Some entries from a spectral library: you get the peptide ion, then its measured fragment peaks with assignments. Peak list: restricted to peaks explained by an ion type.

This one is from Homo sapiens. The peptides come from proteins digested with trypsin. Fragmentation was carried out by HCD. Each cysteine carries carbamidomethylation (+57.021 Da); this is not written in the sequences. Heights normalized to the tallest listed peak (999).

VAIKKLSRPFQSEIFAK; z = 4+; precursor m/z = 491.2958
  120.081/415 F immonium
  129.103/999 y(1)-H2O
  130.087/238 y(1)-NH3
  143.118/72 a(2)
  147.113/276 y(1)
  171.113/69 b(2)
  218.151/125 y(2)
  365.218/267 y(3)
  478.302/141 y(4)
  560.326/99 y(14)(3+)
  560.661/136 y(14)(3+) 13C
  621.705/328 y(16)(3+)
  669.411/74 b(12)-H2O(2+)
  711.890/276 y(12)(2+)
  775.943/415 y(13)(2+)
Chance of being right: 99%

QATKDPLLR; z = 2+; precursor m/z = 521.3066
  172.108/62 a(2)
  175.119/109 y(1)
  182.093/84 b(2)-H2O
  183.077/25 b(2)-NH3
  200.103/52 b(2)
  230.150/61 int. TK
  283.141/47 b(3)-H2O
  371.235/26 y(6)(2+)
  421.760/28 y(7)(2+)
  457.277/43 y(8)(2+)
  481.313/25 y(4)-NH3
  498.340/999 y(4)
  512.302/493 prec-H2O(2+)
  512.795/770 prec-NH3(2+)
  526.262/98 b(5)-H2O
  527.247/221 b(5)-NH3
  544.274/26 b(5)
  613.367/199 y(5)
  741.463/90 y(6)
  842.509/204 y(7)
Chance of being right: 99%